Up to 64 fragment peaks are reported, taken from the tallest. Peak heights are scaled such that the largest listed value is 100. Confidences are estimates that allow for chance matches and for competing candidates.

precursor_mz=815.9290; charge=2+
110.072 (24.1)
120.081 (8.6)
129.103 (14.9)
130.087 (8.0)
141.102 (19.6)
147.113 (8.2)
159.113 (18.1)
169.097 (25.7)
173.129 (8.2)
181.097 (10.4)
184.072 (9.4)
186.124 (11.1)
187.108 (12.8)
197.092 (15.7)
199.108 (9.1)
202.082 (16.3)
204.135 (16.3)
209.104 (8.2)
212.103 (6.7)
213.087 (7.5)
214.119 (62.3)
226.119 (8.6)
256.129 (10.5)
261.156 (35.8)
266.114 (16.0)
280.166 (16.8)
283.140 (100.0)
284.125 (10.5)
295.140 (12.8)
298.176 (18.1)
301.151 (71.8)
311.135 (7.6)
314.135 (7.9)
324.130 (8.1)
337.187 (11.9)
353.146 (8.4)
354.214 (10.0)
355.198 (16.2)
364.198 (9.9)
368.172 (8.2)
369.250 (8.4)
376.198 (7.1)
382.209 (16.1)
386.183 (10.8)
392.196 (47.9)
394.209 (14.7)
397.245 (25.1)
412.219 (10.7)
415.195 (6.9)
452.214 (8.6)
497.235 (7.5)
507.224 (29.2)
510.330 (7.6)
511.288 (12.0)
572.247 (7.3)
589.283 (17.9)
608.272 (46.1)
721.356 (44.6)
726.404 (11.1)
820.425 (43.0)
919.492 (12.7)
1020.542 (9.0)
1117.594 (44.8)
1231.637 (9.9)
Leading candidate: VNSVNPTVVLTDMGK(cam)
Confidence: 0.50
Competing matches: VNSVNPTVVLTDM(cam)GK (confidence 0.20)
Neutral mass: 1629.843 Da
Ions assigned for the first candidate: [(204.135, "y1"), (261.156, "y2"), (392.196, "y3"), (507.224, "y4"), (608.272, "y5"), (721.356, "y6"), (820.425, "y7"), (919.492, "y8"), (1020.542, "y9"), (1117.594, "y10"), (1231.637, "y11"), (214.119, "b2"), (301.151, "b3"), (187.108, "y1-NH3"), (197.092, "b2-NH3"), (283.140, "b3-H2O"), (284.125, "b3-NH3"), (382.209, "b4-H2O"), (497.235, "b5-NH3"), (186.124, "a2"), (181.097, "int(PT-H2O)"), (184.072, "int(NS-H2O)"), (199.108, "int(PT)"), (202.082, "int(NS)"), (212.103, "int(NP)"), (280.166, "int(PTV-H2O)"), (298.176, "int(PTV)"), (397.245, "int(PTVV)"), (412.219, "int(VNPT)"), (415.195, "int(NSVN)"), (510.330, "int(PTVVL)")]

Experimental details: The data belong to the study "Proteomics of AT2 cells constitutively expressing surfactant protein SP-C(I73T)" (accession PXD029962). The specimen is from Mus musculus. Sample conditions: strain: C57BL/6J; material: isolated lung alveolar type 2 cells; genotype: Sftpc I73T knock-in with Emc3 deletion in AT2 cells (I73T/CreERT;Emc3 flox/flox). Proteins were subjected to digestion with trypsin. Instrument and fragmentation method: Q Exactive HF, HCD.